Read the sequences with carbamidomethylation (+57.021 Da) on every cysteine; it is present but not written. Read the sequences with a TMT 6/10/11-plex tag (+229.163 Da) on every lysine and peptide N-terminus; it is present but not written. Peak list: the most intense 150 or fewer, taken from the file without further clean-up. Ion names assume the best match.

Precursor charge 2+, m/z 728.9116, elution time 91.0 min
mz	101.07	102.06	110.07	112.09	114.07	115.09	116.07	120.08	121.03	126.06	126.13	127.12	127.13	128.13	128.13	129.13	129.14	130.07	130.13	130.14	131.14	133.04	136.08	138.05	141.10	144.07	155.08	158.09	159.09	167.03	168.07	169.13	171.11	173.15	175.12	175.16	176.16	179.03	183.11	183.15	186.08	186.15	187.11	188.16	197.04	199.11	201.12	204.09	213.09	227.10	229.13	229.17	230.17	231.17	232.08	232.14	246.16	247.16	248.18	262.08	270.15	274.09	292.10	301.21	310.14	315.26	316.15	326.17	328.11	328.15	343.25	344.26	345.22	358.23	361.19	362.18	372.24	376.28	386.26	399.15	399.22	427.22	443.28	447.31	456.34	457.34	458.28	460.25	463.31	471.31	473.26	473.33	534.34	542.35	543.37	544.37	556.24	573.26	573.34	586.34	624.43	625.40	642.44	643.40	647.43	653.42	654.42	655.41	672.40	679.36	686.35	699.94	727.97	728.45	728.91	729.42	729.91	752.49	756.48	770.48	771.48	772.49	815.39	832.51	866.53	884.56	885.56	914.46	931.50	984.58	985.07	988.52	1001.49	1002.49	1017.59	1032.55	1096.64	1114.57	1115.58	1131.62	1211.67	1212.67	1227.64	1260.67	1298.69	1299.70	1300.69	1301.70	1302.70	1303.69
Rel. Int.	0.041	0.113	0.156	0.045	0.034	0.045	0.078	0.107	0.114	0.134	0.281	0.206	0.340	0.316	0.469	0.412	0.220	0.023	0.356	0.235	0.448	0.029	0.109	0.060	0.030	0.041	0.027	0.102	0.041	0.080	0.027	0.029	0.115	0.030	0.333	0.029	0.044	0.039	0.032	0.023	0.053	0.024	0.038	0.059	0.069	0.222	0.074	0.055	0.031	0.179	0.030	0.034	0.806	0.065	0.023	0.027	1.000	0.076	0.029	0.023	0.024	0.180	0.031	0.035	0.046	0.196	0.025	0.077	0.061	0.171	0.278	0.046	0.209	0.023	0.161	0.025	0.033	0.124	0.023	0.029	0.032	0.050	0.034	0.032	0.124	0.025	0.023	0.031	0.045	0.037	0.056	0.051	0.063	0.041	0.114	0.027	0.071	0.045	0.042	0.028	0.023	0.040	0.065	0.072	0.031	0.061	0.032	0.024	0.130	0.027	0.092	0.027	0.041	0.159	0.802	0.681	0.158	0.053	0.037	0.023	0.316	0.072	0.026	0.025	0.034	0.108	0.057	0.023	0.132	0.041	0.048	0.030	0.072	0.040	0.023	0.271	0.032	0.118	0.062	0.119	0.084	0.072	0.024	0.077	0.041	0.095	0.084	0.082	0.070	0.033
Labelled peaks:
175.12  y1 +R
246.16  y2 +A
361.19  y3 +D
573.26  y5 +PD
686.35  y6 +L
815.39  y7 +E
914.46  y8 +V
1001.49  y9 +S
1114.57  y10 +I
343.25  b1 +I
456.34  b2 +I
543.37  b3 +S
642.44  b4 +V
771.48  b5 +E
884.56  b6 +L
1096.64  b8 +PD
1211.67  b9 +D
158.09  y1-NH3
229.13  y2-NH3
556.24  y5-NH3
624.43  b4-H2O
315.26  a1
728.91  p 2+
316.15  int(SVE)
326.17  int(LPD)
328.11  int(PDD)
399.15  int(PDDA)
102.06  immonium E
112.09  immonium R-NH3
230.17  tag ion
126.13  reporter
127.12  reporter
127.13  reporter
128.13  reporter
128.13  reporter
129.13  reporter
129.14  reporter
130.13  reporter
130.14  reporter
131.14  reporter
231.17  tag ion iso1
247.16  y2 iso1
344.26  b1 iso1
457.34  b2 iso1
544.37  b3 iso1
729.42  p 2+ iso1
729.91  p 2+ iso2
772.49  b5 iso1
885.56  b6 iso1
1002.49  y9 iso1
1115.58  y10 iso1
1212.67  b9 iso1
What it could be:
  IISVELPDDAR	0.99
Modified residues: only the fixed ones
Formula: C61[13C]4H110N15[15N]O21
Calculated mass: 1455.8136 Da
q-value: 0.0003
Residues the ladder does not order: P7-D8

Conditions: Species sampled: Canis lupus familiaris. Experimental condition: material: cerebrospinal fluid. The protein sample was treated with trypsin for digestion. The spectra were recorded on Q Exactive Plus.